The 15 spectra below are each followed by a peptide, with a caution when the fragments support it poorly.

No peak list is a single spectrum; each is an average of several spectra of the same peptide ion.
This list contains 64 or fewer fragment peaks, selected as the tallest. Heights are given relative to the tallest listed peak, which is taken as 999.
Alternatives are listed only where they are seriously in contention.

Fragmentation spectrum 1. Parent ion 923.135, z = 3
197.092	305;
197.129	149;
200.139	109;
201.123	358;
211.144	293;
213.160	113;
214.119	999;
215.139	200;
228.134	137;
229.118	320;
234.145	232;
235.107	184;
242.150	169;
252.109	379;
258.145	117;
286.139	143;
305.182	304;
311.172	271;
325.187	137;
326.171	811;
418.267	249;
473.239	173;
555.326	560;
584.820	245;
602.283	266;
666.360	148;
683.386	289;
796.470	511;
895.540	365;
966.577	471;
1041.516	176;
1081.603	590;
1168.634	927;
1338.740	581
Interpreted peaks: 234.15 -> y2 +SK | 305.18 -> y3 +A | 418.27 -> y4 +L | 555.33 -> y5 +H | 683.39 -> y6 +Q | 796.47 -> y7 +L | 895.54 -> y8 +V | 966.58 -> y9 +A | 1081.60 -> y10 +N[+0.9840] | 1168.63 -> y11 +S | 584.82 -> y11^2 | 1338.74 -> y13 +GL | 214.12 -> b2 +VN | 311.17 -> b3 +P | 201.12 -> y4-NH3^2 | 666.36 -> y6-NH3 | 197.09 -> b2-NH3 | 200.14 -> NL-CO internal | 211.14 -> PI internal | 213.16 -> VL internal | 228.13 -> NL internal | 229.12 -> ID internal | 242.15 -> LQ internal | 258.15 -> GLS internal | 286.14 -> N[+0.9840]AV internal | 325.19 -> NPI internal | 326.17 -> PID internal | 473.24 -> PIDF internal | 602.28 -> PIDFE internal
Likeliest peptide: VNPIDFENSEGNLGLSN[+0.9840]AVLQHLASK
Confidence: confident
Competing matches: nothing close

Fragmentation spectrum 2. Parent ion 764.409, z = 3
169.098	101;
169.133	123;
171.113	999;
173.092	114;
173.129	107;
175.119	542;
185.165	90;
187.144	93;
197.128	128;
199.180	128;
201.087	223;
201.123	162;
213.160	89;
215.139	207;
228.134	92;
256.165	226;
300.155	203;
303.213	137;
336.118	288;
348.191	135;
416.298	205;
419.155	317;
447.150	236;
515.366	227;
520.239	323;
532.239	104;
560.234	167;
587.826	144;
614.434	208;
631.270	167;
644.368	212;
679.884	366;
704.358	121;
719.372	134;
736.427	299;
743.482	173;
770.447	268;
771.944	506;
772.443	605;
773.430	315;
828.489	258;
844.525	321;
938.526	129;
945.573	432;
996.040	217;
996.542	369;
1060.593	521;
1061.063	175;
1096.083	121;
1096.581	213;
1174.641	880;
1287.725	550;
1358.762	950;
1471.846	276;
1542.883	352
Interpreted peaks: 175.12 -> y1 +R | 303.21 -> y2 +K | 416.30 -> y3 +I | 515.37 -> y4 +V | 614.43 -> y5 +V | 743.48 -> y6 +E | 844.53 -> y7 +T | 945.57 -> y8 +T | 1060.59 -> y9 +D | 772.44 -> y14^2 | 996.54 -> y18^2 | 1061.06 -> y19^2 +E | 1096.58 -> y20^2 +A | 171.11 -> b2 +VA | 300.16 -> b3 +E | 256.17 -> AIA internal | 336.12 -> N[+0.9840]GY internal | 348.19 -> YIA internal
Likeliest peptide: VAEN[+0.9840]GYIAIALN[+0.9840]DTTEVVIKR
Confidence: confident
Competing matches: nothing close

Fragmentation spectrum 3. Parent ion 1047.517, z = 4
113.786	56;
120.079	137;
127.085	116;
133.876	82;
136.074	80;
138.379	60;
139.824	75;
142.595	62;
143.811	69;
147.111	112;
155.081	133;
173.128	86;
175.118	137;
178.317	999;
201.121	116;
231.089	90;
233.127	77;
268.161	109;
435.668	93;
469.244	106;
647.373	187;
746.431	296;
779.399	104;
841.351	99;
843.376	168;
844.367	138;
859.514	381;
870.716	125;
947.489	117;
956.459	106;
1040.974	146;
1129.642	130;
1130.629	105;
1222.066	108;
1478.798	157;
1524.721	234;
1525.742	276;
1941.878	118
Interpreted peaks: 147.11 -> y1 +K | 647.37 -> y6 | 746.43 -> y7 +V | 859.51 -> y8 +I | 1129.64 -> y11 +GNV | 1478.80 -> y14 +TFT | 201.12 -> b2 +VT | 173.13 -> a2 | 120.08 -> Imm-F | 1130.63 -> y11 isotope
Likeliest peptide: VTGDTDQPIHIESDQQSLDMQGN[+0.9840]VVTFTGNVIVTQGTIK
Confidence: possible
Competing matches: nothing close

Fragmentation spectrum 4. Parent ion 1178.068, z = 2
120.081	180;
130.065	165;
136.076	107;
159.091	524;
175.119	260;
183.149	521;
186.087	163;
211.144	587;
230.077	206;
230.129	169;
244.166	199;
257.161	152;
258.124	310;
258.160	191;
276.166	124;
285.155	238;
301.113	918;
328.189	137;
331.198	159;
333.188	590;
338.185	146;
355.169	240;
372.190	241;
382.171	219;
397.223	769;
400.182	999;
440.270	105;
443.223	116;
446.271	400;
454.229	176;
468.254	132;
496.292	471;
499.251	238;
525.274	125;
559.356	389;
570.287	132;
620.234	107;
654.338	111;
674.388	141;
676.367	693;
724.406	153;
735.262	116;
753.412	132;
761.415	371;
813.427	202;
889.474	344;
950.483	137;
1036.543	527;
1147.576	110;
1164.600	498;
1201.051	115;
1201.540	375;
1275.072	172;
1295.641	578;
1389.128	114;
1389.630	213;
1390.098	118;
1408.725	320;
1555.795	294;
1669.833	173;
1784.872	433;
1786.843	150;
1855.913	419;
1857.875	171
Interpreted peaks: 175.12 -> y1 +R | 276.17 -> y2 +T | 333.19 -> y3 +G | 446.27 -> y4 +L | 559.36 -> y5 +I | 674.39 -> y6 +D | 761.42 -> y7 +S | 889.47 -> y8 +Q | 1036.54 -> y9 +F | 1164.60 -> y10 +Q | 1295.64 -> y11 +M | 1408.73 -> y12 +L | 1555.80 -> y13 +F | 400.18 -> b5 | 499.25 -> b6 +V | 570.29 -> b7 +A | 258.16 -> y2-H2O | 1147.58 -> y10-NH3 | 382.17 -> b5-H2O | 372.19 -> a5 | 186.09 -> GGA internal | 230.08 -> DGG internal | 285.16 -> GGAV internal | 301.11 -> DGGA internal | 120.08 -> Imm-F
Likeliest peptide: VDGGAVAN[+0.9840]N[+0.9840]FLMQFQSDILGTR
Confidence: confident
Competing matches: nothing close

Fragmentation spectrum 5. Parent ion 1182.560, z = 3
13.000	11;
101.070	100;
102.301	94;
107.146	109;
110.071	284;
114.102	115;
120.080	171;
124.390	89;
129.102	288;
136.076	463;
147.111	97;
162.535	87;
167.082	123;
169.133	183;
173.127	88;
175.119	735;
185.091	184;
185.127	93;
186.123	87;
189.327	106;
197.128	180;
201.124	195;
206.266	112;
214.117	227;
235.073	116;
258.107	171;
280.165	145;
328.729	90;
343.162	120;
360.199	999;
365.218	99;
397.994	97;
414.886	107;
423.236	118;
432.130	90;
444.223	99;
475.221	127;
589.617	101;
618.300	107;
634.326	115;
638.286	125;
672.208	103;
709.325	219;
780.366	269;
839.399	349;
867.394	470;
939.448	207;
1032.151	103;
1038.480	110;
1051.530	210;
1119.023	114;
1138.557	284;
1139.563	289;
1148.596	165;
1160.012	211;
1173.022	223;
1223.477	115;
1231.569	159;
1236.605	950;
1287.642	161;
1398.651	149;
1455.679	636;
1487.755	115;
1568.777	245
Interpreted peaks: 175.12 -> y1 +R | 360.20 -> y3 +QG | 475.22 -> y4 +D | 638.29 -> y5 +Y | 709.33 -> y6 +A | 780.37 -> y7 +A | 867.39 -> y8 +S | 1051.53 -> y10 +LA | 1138.56 -> y11 +S | 618.30 -> y12^2 +P | 1398.65 -> y13 +Y | 1455.68 -> y14 +G | 1568.78 -> y15 +I | 343.16 -> y3-NH3 | 432.13 -> b4-NH3 | 167.08 -> PS-H2O internal | 173.13 -> SL-CO internal | 185.09 -> PS internal | 185.13 -> LA internal | 201.12 -> SL internal | 235.07 -> SM[+15.9949] internal | 101.07 -> Imm-Q | 110.07 -> Imm-H | 136.08 -> Imm-Y | 1139.56 -> y11 isotope
Likeliest peptide: VN[+0.9840]SM[+15.9949]YQTAQPHVYAVGDVIGYPSLASAAYDQGR
Confidence: probable
Competing matches: nothing close

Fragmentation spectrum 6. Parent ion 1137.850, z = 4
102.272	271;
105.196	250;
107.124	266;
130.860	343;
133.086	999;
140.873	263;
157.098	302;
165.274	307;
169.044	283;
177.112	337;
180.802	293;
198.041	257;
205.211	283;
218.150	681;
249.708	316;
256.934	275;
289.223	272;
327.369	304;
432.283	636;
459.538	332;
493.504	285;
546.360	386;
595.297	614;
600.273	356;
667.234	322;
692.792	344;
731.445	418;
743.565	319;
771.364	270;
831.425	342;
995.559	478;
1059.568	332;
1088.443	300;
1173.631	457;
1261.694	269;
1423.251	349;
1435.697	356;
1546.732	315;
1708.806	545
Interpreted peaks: 218.15 -> y2 +AK | 432.28 -> y4 +TL | 731.45 -> y6 +WL | 1059.57 -> y9 +DNV | 1173.63 -> y10 +N | 1435.70 -> y12 +DM[+15.9949] | 157.10 -> b2 +VG | 995.56 -> b10 | 1546.73 -> y13-NH3
Likeliest peptide: VGVENLVNAVPQLKDIANVKGEQVVNIGSQDM[+15.9949]NDNVWLTLAK
Confidence: possible
Competing matches: nothing close

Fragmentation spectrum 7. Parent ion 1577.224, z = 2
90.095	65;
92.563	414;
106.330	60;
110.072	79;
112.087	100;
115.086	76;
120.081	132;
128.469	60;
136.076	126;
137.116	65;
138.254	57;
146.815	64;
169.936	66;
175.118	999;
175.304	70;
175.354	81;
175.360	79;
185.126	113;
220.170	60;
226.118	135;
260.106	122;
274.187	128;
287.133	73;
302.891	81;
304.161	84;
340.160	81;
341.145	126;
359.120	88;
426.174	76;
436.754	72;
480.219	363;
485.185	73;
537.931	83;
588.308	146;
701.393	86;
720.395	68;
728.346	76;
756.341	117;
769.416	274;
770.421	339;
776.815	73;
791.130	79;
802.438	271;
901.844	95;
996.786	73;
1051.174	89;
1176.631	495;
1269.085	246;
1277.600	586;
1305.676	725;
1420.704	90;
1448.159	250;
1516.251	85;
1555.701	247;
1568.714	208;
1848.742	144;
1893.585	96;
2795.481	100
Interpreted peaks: 175.12 -> y1 +R | 304.16 -> y2 +E | 588.31 -> y5 +GNI | 701.39 -> y6 +I | 802.44 -> y7 +T | 1176.63 -> y11 | 1305.68 -> y12 +E | 1420.70 -> y13 +D | 1277.60 -> y23^2 | 260.11 -> b2 +VC[+57.0215] | 756.34 -> b6 | 287.13 -> y2-NH3 | 1269.09 -> y23-NH3^2 | 728.35 -> a6 | 1568.71 -> prec-NH3^2 | 226.12 -> PQ internal | 341.15 -> PQD internal | 359.12 -> NDE internal | 112.09 -> Imm-R-NH3 | 120.08 -> Imm-F
Likeliest peptide: VC[+57.0215]PQDRLC[+57.0215]EGSCTLNDEFGAVTIGNIER
Confidence: probable
Competing matches: nothing close

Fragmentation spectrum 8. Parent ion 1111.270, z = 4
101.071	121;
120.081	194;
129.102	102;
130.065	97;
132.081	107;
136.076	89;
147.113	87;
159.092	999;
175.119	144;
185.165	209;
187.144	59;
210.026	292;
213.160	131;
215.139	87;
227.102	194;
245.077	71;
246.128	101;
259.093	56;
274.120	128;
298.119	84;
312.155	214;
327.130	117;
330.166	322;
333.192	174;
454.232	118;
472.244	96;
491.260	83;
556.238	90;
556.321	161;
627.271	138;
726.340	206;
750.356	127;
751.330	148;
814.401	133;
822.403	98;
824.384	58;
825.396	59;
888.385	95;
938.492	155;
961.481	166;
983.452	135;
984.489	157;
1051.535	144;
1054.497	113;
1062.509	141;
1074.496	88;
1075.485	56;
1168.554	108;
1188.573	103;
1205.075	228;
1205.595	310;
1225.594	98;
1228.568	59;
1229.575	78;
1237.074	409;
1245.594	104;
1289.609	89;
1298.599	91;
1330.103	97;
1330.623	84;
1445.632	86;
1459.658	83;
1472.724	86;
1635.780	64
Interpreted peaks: 175.12 -> y1 +R | 751.33 -> y5 | 888.39 -> y6 +H | 1459.66 -> y12 | 1074.50 -> y17^2 | 1188.57 -> y19^2 +EV | 1237.07 -> y20^2 +P | 1330.10 -> y21^2 +W | 1225.59 -> y30^3 | 213.16 -> b2 +VL | 938.49 -> b9 | 824.38 -> y6-CH4SO | 1205.08 -> y20-CH4SO^2 | 1228.57 -> y20-NH3^2 | 750.36 -> b7-H2O | 822.40 -> b8-NH3 | 185.17 -> a2 | 327.13 -> PDN internal | 556.24 -> PDNTQ internal | 627.27 -> PDNTQA internal | 101.07 -> Imm-Q | 120.08 -> Imm-F | 136.08 -> Imm-Y | 159.09 -> Imm-W | 825.40 -> y6-CH4SO isotope | 1205.60 -> y20-CH4SO^2 isotope | 1330.62 -> y21^2 isotope
Likeliest peptide: VLPDNTQAVIDESSWQWPEVFNWLQTAGNVEHHEM[+15.9949]YR
Confidence: probable
Competing matches: nothing close

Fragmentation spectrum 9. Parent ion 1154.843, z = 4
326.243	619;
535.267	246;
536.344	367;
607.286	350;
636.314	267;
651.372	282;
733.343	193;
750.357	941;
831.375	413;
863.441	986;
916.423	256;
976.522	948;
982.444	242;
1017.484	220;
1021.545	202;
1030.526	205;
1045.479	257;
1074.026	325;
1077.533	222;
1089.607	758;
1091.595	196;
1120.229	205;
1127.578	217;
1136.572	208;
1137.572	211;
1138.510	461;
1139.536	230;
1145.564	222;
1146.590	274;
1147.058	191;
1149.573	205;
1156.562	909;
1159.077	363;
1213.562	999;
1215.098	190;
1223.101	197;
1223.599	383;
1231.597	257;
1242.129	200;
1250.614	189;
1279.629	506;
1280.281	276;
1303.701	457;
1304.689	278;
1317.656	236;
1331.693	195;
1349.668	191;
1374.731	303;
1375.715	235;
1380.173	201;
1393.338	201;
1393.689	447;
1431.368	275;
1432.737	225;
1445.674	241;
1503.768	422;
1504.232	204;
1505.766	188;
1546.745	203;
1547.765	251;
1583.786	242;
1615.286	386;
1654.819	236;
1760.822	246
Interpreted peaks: 536.34 -> y4 | 651.37 -> y5 +D | 1021.55 -> y8 +RVD | 1136.57 -> y9 +D | 1017.48 -> y17^2 | 1074.03 -> y18^2 +I | 1159.08 -> y20^2 +GI | 1223.10 -> y21^2 +Q | 1279.63 -> y22^2 +I | 1615.29 -> y29^2 | 1393.34 -> y37^3 | 326.24 -> b3 +VLL | 1146.59 -> b10 | 1137.57 -> y9 isotope | 1223.60 -> y21^2 isotope | 1393.69 -> y37^3 isotope
Likeliest peptide: VLLLDNLSDYIKPGMSVEAIQGIIASM[+15.9949]KGDYEDRVDDYIIK
Confidence: probable
Competing matches: nothing close

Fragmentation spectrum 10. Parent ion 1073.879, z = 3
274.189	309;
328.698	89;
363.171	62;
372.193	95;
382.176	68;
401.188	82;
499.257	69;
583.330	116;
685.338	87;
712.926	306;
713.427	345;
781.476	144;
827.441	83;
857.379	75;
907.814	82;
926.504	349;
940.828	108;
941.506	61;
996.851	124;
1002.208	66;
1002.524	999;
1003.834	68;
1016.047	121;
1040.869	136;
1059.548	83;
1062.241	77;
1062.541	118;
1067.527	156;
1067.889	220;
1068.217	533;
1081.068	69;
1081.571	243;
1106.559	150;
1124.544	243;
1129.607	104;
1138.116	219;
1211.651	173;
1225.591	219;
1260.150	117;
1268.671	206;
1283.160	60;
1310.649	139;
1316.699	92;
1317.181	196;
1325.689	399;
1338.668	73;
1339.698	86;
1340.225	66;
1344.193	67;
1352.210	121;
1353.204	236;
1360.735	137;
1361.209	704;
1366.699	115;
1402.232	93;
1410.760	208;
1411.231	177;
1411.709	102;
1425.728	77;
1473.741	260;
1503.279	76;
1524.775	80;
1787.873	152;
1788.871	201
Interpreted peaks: 274.19 -> y2 +VR | 328.70 -> y5^2 +RPE | 713.43 -> y12^2 | 1016.05 -> y17^2 | 1081.57 -> y18^2 +M | 1138.12 -> y19^2 +L | 1211.65 -> y20^2 +F | 1268.67 -> y21^2 +N | 1325.69 -> y22^2 +N | 1361.21 -> y23^2 +A | 1410.76 -> y24^2 +V | 1503.28 -> y27^2 +GGA | 1002.52 -> y27^3 | 1040.87 -> y28^3 +D | 499.26 -> b6 | 1473.74 -> b27^2 | 1129.61 -> y19-NH3^2 | 1260.15 -> y21-NH3^2 | 1316.70 -> y22-H2O^2 | 1317.18 -> y22-NH3^2 | 1402.23 -> y24-NH3^2 | 382.18 -> b5-H2O | 1067.89 -> prec-H2O^3 | 1068.22 -> prec-NH3^3 | 363.17 -> FQS internal
Likeliest peptide: VDGGAVANNFLMQFQSDILGTR[+0.9840]VERPEVR
Confidence: unlikely
Competing matches: VDGGAVANN[+0.9840]FLMQFQSDILGTRVERPEVR [unlikely]; VDGGAVAN[+0.9840]NFLMQFQSDILGTRVERPEVR [unlikely]; VDGGAVANNFLMQFQ[+0.9840]SDILGTRVERPEVR [unlikely]
The doubt is over which residue is modified.

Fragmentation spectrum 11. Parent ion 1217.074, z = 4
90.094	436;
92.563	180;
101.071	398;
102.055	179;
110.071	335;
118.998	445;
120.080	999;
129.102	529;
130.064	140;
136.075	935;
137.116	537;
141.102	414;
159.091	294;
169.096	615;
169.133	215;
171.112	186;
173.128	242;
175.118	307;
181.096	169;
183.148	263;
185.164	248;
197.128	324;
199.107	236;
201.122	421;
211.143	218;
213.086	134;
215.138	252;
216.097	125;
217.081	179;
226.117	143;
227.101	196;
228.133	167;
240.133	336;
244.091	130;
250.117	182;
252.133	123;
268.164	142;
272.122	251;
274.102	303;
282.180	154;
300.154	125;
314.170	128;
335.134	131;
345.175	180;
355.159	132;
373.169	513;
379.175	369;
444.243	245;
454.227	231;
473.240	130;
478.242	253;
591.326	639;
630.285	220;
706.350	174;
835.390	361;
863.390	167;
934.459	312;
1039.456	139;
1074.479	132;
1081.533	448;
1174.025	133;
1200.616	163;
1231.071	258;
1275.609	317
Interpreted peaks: 175.12 -> y1 +R | 379.18 -> y3 +TC | 478.24 -> y4 +V | 591.33 -> y5 +L | 706.35 -> y6 +D | 835.39 -> y7 +E | 934.46 -> y8 +V | 1081.53 -> y9 +F | 1275.61 -> y11 +GH | 1074.48 -> y19^2 | 1174.03 -> y21^2 +AQ | 201.12 -> b2 +VT | 373.17 -> b4 +DG | 355.16 -> b4-H2O | 454.23 -> b5-H2O | 173.13 -> a2 | 345.18 -> a4 | 217.08 -> TD internal | 228.13 -> NL internal | 272.12 -> DGV internal | 274.10 -> TDG internal | 314.17 -> AIE internal | 101.07 -> Imm-Q | 102.06 -> Imm-E | 110.07 -> Imm-H | 120.08 -> Imm-F | 136.08 -> Imm-Y
Likeliest peptide: VTDGVVTDEIHYLSAIEEGN[+0.9840]YVIAQANSNLDEEGHFVEDLVTCR
Confidence: possible
Competing matches: VTDGVVTDEIHYLSAIEEGNYVIAQANSN[+0.9840]LDEEGHFVEDLVTCR [unlikely]; VTDGVVTDEIHYLSAIEEGNYVIAQAN[+0.9840]SNLDEEGHFVEDLVTCR [unlikely]
The doubt is over which residue is modified.

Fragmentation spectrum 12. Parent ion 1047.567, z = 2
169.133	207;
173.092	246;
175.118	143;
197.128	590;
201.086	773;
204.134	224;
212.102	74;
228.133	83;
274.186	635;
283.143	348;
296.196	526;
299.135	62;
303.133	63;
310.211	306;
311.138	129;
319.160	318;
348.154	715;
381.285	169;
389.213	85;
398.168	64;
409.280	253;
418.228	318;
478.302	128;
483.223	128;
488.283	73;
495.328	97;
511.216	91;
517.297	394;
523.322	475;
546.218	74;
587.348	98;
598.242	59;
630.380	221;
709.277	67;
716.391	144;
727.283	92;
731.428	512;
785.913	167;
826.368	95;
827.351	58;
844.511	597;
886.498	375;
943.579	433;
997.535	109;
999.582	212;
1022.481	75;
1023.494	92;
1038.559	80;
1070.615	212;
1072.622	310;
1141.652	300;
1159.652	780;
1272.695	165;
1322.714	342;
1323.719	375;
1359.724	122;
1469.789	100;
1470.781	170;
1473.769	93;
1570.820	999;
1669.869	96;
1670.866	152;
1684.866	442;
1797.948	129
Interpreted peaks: 175.12 -> y1 +R | 274.19 -> y2 +V | 389.21 -> y3 +D | 488.28 -> y4 +V | 587.35 -> y5 +V | 716.39 -> y6 +E | 886.50 -> y8 +GI | 999.58 -> y9 +L | 1070.62 -> y10 +A | 1141.65 -> y11 +A | 1272.70 -> y12 +M | 1359.72 -> y13 +S | 1473.77 -> y14 +N | 1570.82 -> y15 +P | 785.91 -> y15^2 | 197.13 -> b2 +VP | 296.20 -> b3 +V | 409.28 -> b4 +I | 169.13 -> a2 | 381.29 -> a4 | 1038.56 -> prec-H2O^2 | 299.14 -> PNS internal | 310.21 -> PVI internal
Likeliest peptide: VPVIN[+0.9840]PNSMAALGIEVVDVR
Confidence: confident
Competing matches: nothing close

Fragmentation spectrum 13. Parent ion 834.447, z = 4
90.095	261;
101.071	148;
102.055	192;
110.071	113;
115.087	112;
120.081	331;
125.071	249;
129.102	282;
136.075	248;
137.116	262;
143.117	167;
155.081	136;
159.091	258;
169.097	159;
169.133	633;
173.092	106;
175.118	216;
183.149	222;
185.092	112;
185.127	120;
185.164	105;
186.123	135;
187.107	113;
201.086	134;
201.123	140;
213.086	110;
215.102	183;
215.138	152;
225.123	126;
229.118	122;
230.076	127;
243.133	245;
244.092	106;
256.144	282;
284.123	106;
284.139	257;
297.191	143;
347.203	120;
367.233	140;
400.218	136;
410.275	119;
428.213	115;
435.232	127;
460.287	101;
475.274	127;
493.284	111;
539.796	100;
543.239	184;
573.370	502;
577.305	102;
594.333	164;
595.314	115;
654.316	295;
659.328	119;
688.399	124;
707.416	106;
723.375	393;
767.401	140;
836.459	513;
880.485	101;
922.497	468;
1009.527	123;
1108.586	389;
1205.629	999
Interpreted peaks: 175.12 -> y1 +R | 347.20 -> y3 +AT | 460.29 -> y4 +I | 573.37 -> y5 +L | 688.40 -> y6 +D | 922.50 -> y8 +SF | 1108.59 -> y9 +W | 1205.63 -> y10 +P | 215.10 -> b2 +VN[+0.9840] | 428.21 -> b4 +NV | 543.24 -> b5 +D | 187.11 -> a2 | 400.22 -> a4 | 284.12 -> DPA internal | 297.19 -> PAK internal | 367.23 -> PVLG internal | 410.28 -> PAKL internal | 101.07 -> Imm-Q | 102.06 -> Imm-E | 120.08 -> Imm-F | 159.09 -> Imm-W
Likeliest peptide: VN[+0.9840]NVDPAKLQESSPLPVLGAVPWSFDLIATR
Confidence: probable
Competing matches: nothing close

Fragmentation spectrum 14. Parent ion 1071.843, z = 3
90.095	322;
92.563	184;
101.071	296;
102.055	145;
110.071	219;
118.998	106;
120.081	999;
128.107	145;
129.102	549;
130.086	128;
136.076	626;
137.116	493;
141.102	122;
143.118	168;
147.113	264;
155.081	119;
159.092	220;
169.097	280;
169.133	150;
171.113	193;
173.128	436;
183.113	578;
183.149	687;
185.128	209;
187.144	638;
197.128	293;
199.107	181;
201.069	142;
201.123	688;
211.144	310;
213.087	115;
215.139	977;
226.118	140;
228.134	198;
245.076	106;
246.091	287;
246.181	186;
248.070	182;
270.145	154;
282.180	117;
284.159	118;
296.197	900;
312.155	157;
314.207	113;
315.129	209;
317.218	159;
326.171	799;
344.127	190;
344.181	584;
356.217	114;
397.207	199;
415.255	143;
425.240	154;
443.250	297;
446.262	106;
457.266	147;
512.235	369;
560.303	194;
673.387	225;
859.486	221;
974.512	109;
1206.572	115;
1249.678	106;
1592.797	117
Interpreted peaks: 147.11 -> y1 +K | 246.18 -> y2 +V | 317.22 -> y3 +A | 446.26 -> y4 +E | 560.30 -> y5 +N | 673.39 -> y6 +L | 859.49 -> y8 +SV | 974.51 -> y9 +D | 1249.68 -> y11 +KF | 1592.80 -> y14 +PMD | 201.12 -> b2 +VT | 314.21 -> b3 +L | 443.25 -> b4 +E | 129.10 -> y1-H2O | 130.09 -> y1-NH3 | 183.11 -> b2-H2O | 296.20 -> b3-H2O | 425.24 -> b4-H2O | 173.13 -> a2 | 415.26 -> a4 | 248.07 -> SGC internal | 315.13 -> NEA internal | 326.17 -> PID internal | 344.13 -> PMD internal | 344.18 -> TLE internal | 356.22 -> LEL internal | 397.21 -> PIDA internal | 457.27 -> TLEL internal | 512.24 -> PIDAN[+0.9840] internal | 102.06 -> Imm-E | 120.08 -> Imm-F
Likeliest peptide: VTLELSGCPIDAN[+0.9840]GFCPMDKFDSVLNEAVK
Confidence: probable
Competing matches: nothing close

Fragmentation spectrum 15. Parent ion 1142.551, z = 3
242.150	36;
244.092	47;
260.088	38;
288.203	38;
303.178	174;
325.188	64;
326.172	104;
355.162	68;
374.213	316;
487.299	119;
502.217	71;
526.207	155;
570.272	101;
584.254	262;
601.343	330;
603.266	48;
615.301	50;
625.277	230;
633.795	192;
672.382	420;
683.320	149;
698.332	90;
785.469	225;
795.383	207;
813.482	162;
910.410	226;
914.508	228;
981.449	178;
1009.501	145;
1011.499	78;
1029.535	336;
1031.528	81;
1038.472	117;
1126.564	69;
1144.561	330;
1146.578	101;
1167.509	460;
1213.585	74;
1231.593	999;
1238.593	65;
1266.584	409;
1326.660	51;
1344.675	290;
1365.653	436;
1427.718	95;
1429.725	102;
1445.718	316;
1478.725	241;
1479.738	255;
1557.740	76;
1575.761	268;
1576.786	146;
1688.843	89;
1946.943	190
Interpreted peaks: 303.18 -> y2 +QR | 374.21 -> y3 +A | 487.30 -> y4 +L | 1575.76 -> y14 | 1688.84 -> y15 +I | 526.21 -> b4 | 625.28 -> b5 +V | 795.38 -> b7 +GL | 910.41 -> b8 +D | 981.45 -> b9 +A | 1038.47 -> b10 +G | 1167.51 -> b11 +E | 584.25 -> b11^2 | 1266.58 -> b12 +V | 633.80 -> b12^2 | 1365.65 -> b13 +V | 683.32 -> b13^2 | 1478.73 -> b14 +I | 1557.74 -> y14-H2O | 1238.59 -> a12 | 244.09 -> DAG internal | 260.09 -> GSD internal | 1479.74 -> b14 isotope | 1576.79 -> y14 isotope
Likeliest peptide: VC[+57.0215]HEVGLDAGEVVIGSDIETLSDDELAN[+0.9840]LAQR
Confidence: probable
Competing matches: nothing close

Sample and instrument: The sample was prepared from Escherichia coli. Fragmented by HCD.